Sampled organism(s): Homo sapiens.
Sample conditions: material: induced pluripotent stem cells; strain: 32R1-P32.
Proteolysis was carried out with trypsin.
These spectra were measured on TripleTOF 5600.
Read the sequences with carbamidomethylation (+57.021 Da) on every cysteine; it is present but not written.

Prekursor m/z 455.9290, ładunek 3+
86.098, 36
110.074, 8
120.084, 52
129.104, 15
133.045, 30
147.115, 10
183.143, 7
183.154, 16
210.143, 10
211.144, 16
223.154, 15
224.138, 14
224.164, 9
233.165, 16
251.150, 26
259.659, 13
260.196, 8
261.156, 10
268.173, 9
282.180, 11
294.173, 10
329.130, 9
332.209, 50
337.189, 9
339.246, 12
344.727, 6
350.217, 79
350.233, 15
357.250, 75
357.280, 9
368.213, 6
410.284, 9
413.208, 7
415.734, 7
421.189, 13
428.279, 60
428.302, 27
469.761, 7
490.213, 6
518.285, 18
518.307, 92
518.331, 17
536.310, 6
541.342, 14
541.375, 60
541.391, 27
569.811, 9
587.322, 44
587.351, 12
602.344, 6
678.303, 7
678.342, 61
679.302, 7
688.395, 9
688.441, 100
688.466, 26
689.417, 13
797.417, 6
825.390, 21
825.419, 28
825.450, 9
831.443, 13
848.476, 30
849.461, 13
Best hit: HIVPACFLAPLK
Confidence: 99%
Alternative assignments: -
Molecular formula: C65H104N16O14S; Precursor mass error: +1.0 ppm; Backbone bonds with an ion: 10 of 11; Protein: Exportin-T (XPOT, O43592); Protein positions: 872-883; Organism: Homo sapiens; Neutral mass: 1364.765 Da
Fragment ions: 86.098 (L/I immonium), 110.074 (H immonium), 129.104 (y1-H2O+), 147.115 (y1+), 211.144 (internal PL), 223.154 (a2+), 224.138 (b4++), 251.150 (b2+), 259.659 (b5++), 260.196 (y2+), 282.180 (internal LAP), 329.130 (internal PAC), 332.209 (b3-H2O+), 344.727 (y6++), 350.217 (b3+), 357.250 (y3+), 413.208 (b7++), 421.189 (internal CFL), 428.279 (y4+), 518.307 (b5+), 541.375 (y5+), 678.342 (b6+), 688.441 (y6+), 797.417 (a7+), 825.419 (b7+), 831.443 (y7-NH3+), 848.476 (y7+)